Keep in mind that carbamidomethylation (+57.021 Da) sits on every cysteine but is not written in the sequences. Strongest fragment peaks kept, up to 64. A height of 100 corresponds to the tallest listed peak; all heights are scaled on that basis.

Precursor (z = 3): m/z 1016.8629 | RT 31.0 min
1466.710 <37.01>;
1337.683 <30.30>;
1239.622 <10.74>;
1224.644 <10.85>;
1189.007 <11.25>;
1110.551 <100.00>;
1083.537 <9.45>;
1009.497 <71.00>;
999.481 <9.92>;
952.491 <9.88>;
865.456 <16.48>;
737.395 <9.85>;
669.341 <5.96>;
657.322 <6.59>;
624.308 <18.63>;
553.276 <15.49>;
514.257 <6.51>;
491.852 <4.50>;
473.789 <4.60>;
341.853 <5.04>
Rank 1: WVIDTIVGKEDGLGVENLTGSGAIAGAYSR
Reliability: 0.90
Alternative assignments: n/a
PTMs: none | Calculated monoisotopic mass: 3047.5564 Da | Share of listed intensity explained: 87% | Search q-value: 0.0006 | Observed mass: 3047.567 Da
Peak assignments: 514.257 b4, 553.276 y5, 624.308 y6, 669.341 y14(2+), 737.395 y7, 865.456 y9, 952.491 y10, 1009.497 y11, 1083.537 b21-H2O(2+), 1110.551 y12, 1239.622 b11-NH3, 1337.683 y14, 1466.710 y15

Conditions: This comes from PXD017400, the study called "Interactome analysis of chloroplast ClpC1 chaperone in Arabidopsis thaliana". Species of origin: Arabidopsis thaliana. Recorded for this sample: material: rosette leaf, StrepTactin affinity eluate. Enzyme used for proteolysis: trypsin. The measurements were made on Q Exactive.